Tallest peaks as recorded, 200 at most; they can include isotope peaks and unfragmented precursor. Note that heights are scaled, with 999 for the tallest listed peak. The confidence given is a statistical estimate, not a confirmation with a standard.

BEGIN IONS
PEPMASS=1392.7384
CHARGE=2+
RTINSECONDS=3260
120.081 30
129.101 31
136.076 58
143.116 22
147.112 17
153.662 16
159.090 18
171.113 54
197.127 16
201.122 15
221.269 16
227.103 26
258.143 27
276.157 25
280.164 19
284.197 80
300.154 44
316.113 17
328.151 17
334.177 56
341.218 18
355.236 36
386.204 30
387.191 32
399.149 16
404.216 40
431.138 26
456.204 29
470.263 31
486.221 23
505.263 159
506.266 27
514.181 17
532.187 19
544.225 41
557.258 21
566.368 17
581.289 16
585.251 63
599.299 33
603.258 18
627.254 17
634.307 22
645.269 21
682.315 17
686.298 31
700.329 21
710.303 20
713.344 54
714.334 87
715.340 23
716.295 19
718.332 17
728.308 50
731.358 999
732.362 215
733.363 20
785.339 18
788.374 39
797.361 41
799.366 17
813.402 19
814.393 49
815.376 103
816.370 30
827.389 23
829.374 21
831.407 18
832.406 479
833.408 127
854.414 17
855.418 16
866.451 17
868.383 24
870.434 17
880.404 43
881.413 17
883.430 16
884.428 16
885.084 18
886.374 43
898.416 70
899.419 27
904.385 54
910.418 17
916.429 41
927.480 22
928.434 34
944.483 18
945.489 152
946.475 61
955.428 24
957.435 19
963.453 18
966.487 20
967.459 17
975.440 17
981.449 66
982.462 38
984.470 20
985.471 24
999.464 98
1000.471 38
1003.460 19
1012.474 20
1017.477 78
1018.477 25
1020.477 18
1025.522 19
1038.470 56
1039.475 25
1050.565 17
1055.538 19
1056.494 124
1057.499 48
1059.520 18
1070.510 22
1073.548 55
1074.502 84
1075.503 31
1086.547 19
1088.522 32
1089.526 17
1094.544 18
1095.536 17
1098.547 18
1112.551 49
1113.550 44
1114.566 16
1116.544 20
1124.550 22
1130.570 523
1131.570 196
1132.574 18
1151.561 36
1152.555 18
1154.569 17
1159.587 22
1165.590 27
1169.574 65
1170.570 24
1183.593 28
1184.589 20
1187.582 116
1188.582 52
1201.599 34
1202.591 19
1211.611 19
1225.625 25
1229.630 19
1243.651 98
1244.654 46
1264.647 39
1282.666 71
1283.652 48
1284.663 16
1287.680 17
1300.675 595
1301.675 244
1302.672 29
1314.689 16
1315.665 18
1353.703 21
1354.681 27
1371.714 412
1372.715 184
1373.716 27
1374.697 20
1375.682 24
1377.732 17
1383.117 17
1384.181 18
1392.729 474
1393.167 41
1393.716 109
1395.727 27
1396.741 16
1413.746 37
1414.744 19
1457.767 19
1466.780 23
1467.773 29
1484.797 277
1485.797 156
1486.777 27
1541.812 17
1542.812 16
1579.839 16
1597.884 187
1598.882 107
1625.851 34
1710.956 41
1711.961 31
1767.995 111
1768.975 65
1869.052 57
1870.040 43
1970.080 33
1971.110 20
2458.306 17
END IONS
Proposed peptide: AVIADEDTTTGLLLAGIGQITPETQEK
Probability correct: 0.90
Molecular formula: C120H202N30O45 | Monoisotopic mass: 2783.4440 Da | Precursor mass error: +6.5 ppm | Protein match: V-type proton ATPase subunit F (VMA7, P39111) | Protein positions: 9-35 | Protein's organism: Saccharomyces cerevisiae | Precursor neutral mass: 2783.462 Da
Labelled peaks: 147.112 [y1+], 276.157 [y2+], 404.216 [y3+], 505.263 [y4+], 634.307 [y5+], 731.358 [y6+], 832.406 [y7+], 945.489 [y8+], 1073.548 [y9+], 1130.570 [y10+], 1243.651 [y11+], 1371.714 [y13+], 1597.884 [y15+], 1710.956 [y16+], 1767.995 [y17+], 1869.052 [y18+], 1970.080 [y19+], 171.113 [b2+], 284.197 [b3+], 355.236 [b4+], 470.263 [b5+], 599.299 [b6+], 714.334 [b7+], 815.376 [b8+], 916.429 [b9+], 1017.477 [b10+], 1074.502 [b11+], 1187.582 [b12+], 1300.675 [b13+], 1413.746 [b14+], 1484.797 [b15+], 1541.812 [b16+], 129.101 [y1-H2O+], 258.143 [y2-H2O+], 386.204 [y3-H2O+], 387.191 [y3-NH3+], 713.344 [y6-H2O+], 814.393 [y7-H2O+], 927.480 [y8-H2O+], 1055.538 [y9-H2O+], 1112.551 [y10-H2O+], 1283.652 [y12-NH3+], 1353.703 [y13-H2O+], 1354.681 [y13-NH3+], 1467.773 [y14-NH3+], 581.289 [b6-H2O+], 797.361 [b8-H2O+], 898.416 [b9-H2O+], 999.464 [b10-H2O+], 1056.494 [b11-H2O+], 1169.574 [b12-H2O+], 1282.666 [b13-H2O+], 1395.727 [b14-H2O+], 1466.780 [b15-H2O+], 143.116 [a2+], 1159.587 [a12+], 1392.729 [precursor++], 227.103 [PE internal], 300.154 [IAD internal], 316.113 [ADE internal], 328.151 [TPE internal], 585.251 [PETQE internal], 506.266 [y4+ 13C], 715.340 [b7+ 13C], 732.362 [y6+ 13C], 733.363 [y6+ 13C2], 833.408 [y7+ 13C], 899.419 [b9-H2O+ 13C], 1000.471 [b10-H2O+ 13C], 1018.477 [b10+ 13C], 1057.499 [b11-H2O+ 13C], 1075.503 [b11+ 13C], 1113.550 [y10-H2O+ 13C], 1131.570 [y10+ 13C], 1132.574 [y10+ 13C2], 1170.570 [b12-H2O+ 13C], 1188.582 [b12+ 13C], 1244.654 [y11+ 13C], 1284.663 [y12-NH3+ 13C], 1301.675 [b13+ 13C], 1302.672 [b13+ 13C2], 1372.715 [y13+ 13C], 1373.716 [y13+ 13C2], 1396.741 [b14-H2O+ 13C], 1414.744 [b14+ 13C], 1485.797 [b15+ 13C], 1542.812 [b16+ 13C], 1598.882 [y15+ 13C], 1711.961 [y16+ 13C], 1870.040 [y18+ 13C]

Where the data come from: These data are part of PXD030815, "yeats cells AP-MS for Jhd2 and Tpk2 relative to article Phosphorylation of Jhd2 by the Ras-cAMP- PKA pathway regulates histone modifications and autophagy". The sample analysed here came from Saccharomyces cerevisiae. The sample: material: affinity-purified protein complexes from cell lysate; medium: YPD rich medium; time: grown to OD600 1.0; extract: anti-FLAG or IgG bead affinity purification, on-bead trypsin digest. enzyme=trypsin. MS instrument: Q Exactive HF | fragmentation: HCD.